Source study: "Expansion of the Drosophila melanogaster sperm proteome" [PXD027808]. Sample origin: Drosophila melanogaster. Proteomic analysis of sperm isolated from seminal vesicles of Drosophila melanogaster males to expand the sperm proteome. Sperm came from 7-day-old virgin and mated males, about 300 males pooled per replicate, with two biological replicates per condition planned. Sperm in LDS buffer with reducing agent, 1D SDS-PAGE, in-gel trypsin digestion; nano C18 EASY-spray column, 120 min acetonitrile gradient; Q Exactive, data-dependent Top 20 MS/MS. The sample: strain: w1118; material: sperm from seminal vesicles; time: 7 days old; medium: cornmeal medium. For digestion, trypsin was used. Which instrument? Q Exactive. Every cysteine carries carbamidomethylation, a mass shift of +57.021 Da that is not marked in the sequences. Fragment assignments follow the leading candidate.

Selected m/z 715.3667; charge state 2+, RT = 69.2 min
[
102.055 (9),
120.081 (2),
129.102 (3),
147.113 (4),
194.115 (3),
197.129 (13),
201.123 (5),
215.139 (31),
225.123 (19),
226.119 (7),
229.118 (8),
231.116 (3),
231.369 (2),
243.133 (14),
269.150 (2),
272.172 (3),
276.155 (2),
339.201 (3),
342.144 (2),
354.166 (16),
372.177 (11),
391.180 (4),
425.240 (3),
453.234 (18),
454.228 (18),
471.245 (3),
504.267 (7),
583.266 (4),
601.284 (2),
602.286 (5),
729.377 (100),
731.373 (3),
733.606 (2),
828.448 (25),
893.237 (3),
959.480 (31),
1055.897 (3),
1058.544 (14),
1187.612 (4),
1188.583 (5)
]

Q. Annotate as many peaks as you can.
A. 147.113 (y1); 276.155 (y2); 391.180 (y3); 504.267 (y4); 729.377 (y6); 828.448 (y7); 959.480 (y8); 1058.544 (y9); 1187.612 (y10); 243.133 (b2); 372.177 (b3); 471.245 (b4); 602.286 (b5); 129.102 (y1-18); 225.123 (b2-18); 354.166 (b3-18); 453.234 (b4-18); 102.055 (a1); 215.139 (a2); 197.129 (VP internal); 201.123 (EV-28 internal); 226.119 (PQ internal); 229.118 (EV internal); 231.116 (VM internal); 339.201 (PQL internal); 454.228 (PQLD internal)

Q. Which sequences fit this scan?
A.
* ELEVMVPQLDEK: 0.99

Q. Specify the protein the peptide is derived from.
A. Dynein heavy chain at 16F (Dhc16F, Q9VWZ3), residues 2647 to 2658.

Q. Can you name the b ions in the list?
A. b2, b3, b4 and b5.